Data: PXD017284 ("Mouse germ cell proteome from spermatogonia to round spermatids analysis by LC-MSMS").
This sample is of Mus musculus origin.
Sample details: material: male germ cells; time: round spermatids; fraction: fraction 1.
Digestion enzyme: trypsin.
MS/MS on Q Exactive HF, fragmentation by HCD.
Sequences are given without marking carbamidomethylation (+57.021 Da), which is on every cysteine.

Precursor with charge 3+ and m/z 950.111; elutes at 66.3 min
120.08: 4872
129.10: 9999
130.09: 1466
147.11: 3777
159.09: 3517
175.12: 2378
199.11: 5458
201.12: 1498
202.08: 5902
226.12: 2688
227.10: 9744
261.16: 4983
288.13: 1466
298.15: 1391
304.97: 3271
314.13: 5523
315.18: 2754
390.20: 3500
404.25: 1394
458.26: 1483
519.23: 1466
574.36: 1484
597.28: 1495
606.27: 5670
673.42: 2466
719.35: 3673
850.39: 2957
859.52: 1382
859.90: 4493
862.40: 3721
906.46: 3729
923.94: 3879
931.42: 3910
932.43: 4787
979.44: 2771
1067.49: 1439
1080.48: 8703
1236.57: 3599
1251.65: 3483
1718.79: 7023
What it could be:
1. SNPESSLTWKPQEQGVTEMISEEGGK (almost certain, 99%)
PTMs: none
Formula: C120H190N32O46S
Calculated mass: 2847.3233 Da
Explained intensity: 72%
Bonds covered: 14 of 25
Precursor neutral mass: 2847.311 Da
Stretches of unproven order: S1-N2, P3-L7, T8-W9, P11-Q14, G15-V16
Assignments:
y1-18 129.10
y1-17 130.09
y1 147.11
imm(W) 159.09
internal-PE-28 199.11
internal-SL 201.12
b2 202.08
internal-PQ 226.12
internal-PE 227.10
y3 261.16
internal-TW 288.13
internal-PES 314.13
internal-WK 315.18
y4 390.20
y5 519.23
y6 606.27
y7 719.35
y8 850.39
y16^2 859.90
y17^2 923.94
y9 979.44
y19^2 1067.49
y10 1080.48
y12 1236.57
y16 1718.79